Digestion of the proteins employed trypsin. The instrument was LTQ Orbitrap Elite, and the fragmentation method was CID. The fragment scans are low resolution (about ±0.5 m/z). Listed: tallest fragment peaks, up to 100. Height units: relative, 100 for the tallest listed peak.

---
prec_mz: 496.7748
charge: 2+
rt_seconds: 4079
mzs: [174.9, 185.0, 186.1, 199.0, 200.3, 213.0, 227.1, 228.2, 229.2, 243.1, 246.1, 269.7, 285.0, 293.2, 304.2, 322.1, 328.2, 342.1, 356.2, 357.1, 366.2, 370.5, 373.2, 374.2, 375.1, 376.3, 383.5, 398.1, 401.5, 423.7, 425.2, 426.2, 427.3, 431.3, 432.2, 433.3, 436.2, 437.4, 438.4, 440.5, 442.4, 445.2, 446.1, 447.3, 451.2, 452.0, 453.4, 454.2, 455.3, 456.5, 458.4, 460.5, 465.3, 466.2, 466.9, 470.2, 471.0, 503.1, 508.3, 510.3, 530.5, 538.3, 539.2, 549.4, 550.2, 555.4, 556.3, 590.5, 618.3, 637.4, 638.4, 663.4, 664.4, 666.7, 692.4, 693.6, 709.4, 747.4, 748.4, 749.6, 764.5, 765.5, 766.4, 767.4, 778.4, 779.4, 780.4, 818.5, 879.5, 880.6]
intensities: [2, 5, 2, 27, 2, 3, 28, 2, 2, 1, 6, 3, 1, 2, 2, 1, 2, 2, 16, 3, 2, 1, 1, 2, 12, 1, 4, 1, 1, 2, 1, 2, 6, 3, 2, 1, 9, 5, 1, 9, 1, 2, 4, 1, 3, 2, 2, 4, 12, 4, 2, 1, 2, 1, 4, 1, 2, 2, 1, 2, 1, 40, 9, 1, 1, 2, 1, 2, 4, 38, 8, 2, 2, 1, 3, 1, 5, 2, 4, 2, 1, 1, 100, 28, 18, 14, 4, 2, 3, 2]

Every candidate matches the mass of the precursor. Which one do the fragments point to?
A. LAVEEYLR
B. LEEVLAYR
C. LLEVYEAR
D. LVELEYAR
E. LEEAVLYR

Answer: C
For the b and y ions, the match counts are 7 for A, 6 for B, 16 for C, 12 for D and 7 for E.

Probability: 99%
Labelled peaks: y1 (174.9); a2 (199.0); b2 (227.1); y2-NH3 (229.2); y2 (246.1); y4(2+) (269.7); b3 (356.2); y3 (375.1); a4 (427.3); y7(2+) (440.5); b4 (455.3); y4 (538.3); y4+i (539.2); b5 (618.3); y5 (637.4); y5+i (638.4); b6 (747.4); y6-H2O (748.4); y6-H2O+i (749.6); y6 (766.4); y6+i (767.4); y7 (879.5); y7+i (880.6)